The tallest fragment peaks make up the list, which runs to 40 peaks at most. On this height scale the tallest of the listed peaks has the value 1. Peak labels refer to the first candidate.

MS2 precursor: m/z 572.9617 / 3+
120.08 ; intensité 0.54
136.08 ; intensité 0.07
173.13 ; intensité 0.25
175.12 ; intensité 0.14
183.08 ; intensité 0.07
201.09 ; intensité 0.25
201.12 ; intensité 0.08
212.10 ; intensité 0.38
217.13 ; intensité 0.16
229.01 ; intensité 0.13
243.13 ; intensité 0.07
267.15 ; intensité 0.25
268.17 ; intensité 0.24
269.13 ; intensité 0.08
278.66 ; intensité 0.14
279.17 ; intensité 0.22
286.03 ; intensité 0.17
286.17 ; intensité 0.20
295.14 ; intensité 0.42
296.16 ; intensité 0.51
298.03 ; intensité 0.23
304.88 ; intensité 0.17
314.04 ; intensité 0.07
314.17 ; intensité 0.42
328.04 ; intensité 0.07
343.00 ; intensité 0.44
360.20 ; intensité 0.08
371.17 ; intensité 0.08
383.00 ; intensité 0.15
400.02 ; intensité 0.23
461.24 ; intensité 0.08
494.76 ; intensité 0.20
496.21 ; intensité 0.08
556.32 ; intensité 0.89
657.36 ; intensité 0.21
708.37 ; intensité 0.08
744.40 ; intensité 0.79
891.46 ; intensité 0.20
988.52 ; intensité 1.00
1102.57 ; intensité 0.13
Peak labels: 988.52 y(9); 556.32 y(5); 744.40 y(7); 120.08 imm(F); 296.16 b(3)-H2O; 314.17 b(3); 212.10 int. PN; 173.13 int. SL-CO; 201.09 b(2); 657.36 y(6); 494.76 y(9)^2; 286.17 a(3); 891.46 y(8); 278.66 y(5)^2; 175.12 y(1); 1102.57 y(10); 360.20 y(3); 461.24 b(4); 269.13 int. GPN; 201.12 int. SL; 183.08 b(2)-H2O
Proposed peptide: [+42.0106]-ASLFGPNPFSTPVGQR (99%)
Mods: acetylation on the N-terminus
Calculated monoisotopic mass: 1715.8631 Da
Error: +0.1 ppm
Share of listed intensity explained: 67%
Bond coverage: 11 of 15
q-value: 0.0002
Organism: Stylophora pistillata

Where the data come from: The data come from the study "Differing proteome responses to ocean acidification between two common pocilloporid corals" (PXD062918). The biological source of the sample is Stylophora pistillata. Sample details: material: whole body tissue; treatment: seawater pCO2 ~940 ppm; time: 62 days; medium: seawater at 28 C; method: Q Exactive HF, label-free. Proteins were digested with trypsin. Fragmentation: HCD.